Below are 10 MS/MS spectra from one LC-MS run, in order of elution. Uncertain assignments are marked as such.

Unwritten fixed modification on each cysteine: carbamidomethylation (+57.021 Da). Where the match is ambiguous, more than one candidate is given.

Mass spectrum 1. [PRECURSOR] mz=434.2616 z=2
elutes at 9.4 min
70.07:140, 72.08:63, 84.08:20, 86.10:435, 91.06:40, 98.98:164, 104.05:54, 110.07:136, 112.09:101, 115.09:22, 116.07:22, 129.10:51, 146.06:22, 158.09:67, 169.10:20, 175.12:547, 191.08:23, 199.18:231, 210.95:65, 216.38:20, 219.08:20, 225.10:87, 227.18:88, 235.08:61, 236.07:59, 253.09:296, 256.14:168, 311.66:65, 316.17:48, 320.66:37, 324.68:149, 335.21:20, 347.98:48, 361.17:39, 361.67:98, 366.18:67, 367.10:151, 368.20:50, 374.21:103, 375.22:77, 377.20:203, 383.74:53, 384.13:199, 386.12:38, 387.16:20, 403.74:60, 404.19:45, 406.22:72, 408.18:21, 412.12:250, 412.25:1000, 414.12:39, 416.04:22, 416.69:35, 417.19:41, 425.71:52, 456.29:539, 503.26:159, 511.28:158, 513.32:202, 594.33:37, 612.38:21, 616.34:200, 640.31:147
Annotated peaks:
mz,ion
175.12,y1 +R
513.32,y5
335.21,y6^2 +R
383.74,y7^2 +P
594.33,b6
158.09,y1-17
375.22,y7-17^2
70.07,P immonium
72.08,V immonium
112.09,R-17 immonium
Suggested sequence: TPRPAAVR (85%)
Error: +0.0 ppm | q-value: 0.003

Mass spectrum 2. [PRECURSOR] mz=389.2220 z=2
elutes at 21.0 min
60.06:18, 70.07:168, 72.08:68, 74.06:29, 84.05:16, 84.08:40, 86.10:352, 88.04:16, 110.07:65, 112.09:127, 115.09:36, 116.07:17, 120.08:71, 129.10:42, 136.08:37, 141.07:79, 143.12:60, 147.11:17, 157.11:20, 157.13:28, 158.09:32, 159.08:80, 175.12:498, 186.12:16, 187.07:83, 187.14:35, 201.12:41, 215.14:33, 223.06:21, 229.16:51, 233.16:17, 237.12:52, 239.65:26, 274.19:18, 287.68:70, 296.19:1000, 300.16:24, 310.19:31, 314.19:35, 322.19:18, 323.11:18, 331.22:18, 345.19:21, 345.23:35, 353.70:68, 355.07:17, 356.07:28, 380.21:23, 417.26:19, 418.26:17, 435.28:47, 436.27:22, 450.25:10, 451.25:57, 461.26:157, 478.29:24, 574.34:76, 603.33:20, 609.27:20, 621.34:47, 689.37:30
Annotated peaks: no assignments
Suggested sequence: not identified

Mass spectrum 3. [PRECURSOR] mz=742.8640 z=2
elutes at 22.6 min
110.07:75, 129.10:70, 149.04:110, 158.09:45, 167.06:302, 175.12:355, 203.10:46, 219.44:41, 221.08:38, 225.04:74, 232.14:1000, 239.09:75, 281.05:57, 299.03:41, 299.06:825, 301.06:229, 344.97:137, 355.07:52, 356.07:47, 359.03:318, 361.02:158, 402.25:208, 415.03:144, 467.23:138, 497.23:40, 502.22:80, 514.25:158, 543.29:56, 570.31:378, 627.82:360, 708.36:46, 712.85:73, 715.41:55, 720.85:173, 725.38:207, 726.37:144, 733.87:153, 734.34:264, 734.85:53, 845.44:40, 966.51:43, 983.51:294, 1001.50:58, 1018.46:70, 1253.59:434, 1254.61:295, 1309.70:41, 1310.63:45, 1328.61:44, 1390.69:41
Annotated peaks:
mz,ion
175.12,y1 +R
232.14,y2 +G
983.51,y9
570.31,y10^2 +R
627.82,y11^2 +D
502.22,b4
1001.50,b9
1253.59,b11 +HD
1310.63,b12 +G
158.09,y1-17
203.10,a2
733.87,precursor-18^2
110.07,H immonium
Suggested sequence: TEDRPALAFHDGR (80%)

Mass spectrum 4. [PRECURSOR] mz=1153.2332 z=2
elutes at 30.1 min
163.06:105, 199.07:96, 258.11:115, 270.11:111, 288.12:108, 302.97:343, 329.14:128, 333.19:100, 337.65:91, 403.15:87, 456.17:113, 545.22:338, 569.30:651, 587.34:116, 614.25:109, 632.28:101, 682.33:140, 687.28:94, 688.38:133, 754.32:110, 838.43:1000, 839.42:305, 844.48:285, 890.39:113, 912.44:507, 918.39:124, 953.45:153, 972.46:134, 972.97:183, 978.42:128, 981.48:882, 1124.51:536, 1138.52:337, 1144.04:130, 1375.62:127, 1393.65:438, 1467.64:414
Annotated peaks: no assignments
Suggested sequence: no confident match

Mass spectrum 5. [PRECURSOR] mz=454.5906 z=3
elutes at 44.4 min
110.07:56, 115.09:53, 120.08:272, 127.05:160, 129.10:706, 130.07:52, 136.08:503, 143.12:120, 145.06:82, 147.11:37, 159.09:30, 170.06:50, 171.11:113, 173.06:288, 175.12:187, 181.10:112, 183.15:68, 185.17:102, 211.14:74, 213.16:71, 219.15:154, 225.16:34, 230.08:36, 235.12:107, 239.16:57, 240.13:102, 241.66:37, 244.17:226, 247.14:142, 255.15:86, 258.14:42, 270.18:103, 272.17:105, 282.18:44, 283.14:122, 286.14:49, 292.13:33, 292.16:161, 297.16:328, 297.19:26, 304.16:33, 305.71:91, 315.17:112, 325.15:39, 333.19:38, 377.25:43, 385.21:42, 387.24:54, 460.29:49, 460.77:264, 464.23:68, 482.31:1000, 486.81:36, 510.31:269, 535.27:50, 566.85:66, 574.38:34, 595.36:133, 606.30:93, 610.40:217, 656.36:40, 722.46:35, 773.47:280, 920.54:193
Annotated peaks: no assignments
Suggested sequence: no reliable match

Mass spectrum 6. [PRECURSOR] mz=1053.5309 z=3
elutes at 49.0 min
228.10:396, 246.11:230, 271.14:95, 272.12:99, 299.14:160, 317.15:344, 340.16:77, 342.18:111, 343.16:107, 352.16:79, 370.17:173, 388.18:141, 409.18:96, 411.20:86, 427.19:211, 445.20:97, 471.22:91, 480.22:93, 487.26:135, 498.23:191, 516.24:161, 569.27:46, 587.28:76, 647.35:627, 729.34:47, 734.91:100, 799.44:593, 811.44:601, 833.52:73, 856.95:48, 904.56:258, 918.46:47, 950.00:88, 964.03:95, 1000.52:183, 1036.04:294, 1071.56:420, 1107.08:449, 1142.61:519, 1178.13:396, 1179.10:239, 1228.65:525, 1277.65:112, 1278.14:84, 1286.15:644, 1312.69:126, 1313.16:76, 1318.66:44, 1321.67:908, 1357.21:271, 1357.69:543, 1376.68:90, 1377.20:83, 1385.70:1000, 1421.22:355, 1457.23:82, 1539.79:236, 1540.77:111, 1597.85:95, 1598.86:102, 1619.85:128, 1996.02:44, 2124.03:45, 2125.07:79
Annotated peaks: no assignments
Suggested sequence: no confident match

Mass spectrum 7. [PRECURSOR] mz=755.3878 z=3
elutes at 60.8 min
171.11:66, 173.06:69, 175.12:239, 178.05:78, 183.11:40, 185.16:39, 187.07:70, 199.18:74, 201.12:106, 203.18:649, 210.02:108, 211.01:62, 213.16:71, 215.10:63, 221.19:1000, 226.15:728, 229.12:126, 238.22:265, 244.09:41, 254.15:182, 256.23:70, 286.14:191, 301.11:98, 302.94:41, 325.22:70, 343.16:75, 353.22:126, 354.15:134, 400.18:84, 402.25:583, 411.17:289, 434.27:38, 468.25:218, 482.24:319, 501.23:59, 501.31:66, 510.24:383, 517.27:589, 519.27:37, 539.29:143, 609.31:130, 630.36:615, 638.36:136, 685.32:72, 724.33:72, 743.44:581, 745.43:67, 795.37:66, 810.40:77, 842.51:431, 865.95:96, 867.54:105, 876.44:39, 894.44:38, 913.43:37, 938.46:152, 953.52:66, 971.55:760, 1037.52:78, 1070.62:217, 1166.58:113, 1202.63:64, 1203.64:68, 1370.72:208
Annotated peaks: no assignments
Suggested sequence: unidentified

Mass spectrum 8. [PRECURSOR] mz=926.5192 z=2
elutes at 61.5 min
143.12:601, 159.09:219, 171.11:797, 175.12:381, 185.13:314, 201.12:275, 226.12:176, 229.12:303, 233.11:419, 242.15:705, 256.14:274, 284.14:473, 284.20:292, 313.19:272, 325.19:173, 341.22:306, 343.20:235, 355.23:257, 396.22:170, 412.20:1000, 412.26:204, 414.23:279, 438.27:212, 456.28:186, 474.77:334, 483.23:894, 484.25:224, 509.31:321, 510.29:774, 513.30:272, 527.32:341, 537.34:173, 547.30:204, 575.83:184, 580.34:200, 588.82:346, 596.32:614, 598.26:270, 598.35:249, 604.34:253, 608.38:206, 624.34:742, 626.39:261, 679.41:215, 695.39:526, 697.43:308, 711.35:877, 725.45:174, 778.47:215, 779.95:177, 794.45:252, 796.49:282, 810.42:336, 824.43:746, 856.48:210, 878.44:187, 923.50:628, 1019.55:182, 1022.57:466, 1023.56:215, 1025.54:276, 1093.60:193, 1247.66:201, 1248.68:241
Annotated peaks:
mz,ion
233.11,y2 +VD
229.12,b2 +ID
711.35,b6
824.43,b7 +I
923.50,b8 +V
1022.57,b9 +V
1093.60,b10 +A
1247.66,b12-18
201.12,a2
242.15,internal ALG
284.20,internal AIV
313.19,internal QAI
341.22,internal GLAV
343.20,internal VATA
355.23,internal ALGL
412.20,internal PWQ
412.26,internal QAIV
483.23,internal PWQA
596.32,internal PWQAI
695.39,internal PWQAIV
159.09,W immonium
Suggested sequence: IDPWQAIVVATALGLAVD (75%)

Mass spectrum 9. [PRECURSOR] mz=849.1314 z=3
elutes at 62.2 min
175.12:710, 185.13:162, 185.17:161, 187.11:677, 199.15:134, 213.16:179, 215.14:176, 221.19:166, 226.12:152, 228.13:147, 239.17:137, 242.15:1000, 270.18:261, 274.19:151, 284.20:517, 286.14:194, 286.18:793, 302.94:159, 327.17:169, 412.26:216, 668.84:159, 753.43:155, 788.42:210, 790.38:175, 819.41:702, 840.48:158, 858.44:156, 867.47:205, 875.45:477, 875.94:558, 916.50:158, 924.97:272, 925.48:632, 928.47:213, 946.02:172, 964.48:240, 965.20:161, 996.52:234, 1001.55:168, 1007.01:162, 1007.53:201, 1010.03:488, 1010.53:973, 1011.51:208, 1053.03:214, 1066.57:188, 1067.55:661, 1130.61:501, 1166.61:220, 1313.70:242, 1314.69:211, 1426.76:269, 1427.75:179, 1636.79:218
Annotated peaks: no assignments
Suggested sequence: none found

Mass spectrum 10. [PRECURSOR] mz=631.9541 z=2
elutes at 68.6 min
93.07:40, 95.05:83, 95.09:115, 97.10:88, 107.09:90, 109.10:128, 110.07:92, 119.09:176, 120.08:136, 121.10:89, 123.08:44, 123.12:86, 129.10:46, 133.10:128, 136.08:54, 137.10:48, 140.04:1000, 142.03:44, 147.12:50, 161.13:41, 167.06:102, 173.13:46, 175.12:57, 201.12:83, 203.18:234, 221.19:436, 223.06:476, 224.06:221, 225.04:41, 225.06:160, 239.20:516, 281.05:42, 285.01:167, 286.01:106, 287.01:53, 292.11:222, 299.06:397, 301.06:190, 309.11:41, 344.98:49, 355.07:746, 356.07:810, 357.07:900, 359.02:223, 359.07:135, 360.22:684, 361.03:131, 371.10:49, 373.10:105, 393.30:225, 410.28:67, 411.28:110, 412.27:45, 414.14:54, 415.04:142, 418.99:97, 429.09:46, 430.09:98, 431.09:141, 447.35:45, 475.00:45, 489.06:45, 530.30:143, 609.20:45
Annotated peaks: no assignments
Suggested sequence: unidentified

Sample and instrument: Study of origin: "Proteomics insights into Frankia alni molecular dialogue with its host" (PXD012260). Material from Frankia alni ACN14a was analysed. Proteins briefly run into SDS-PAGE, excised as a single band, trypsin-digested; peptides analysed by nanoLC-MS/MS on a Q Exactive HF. Experimental condition: strain: ACN14a. Cleavage enzyme: trypsin.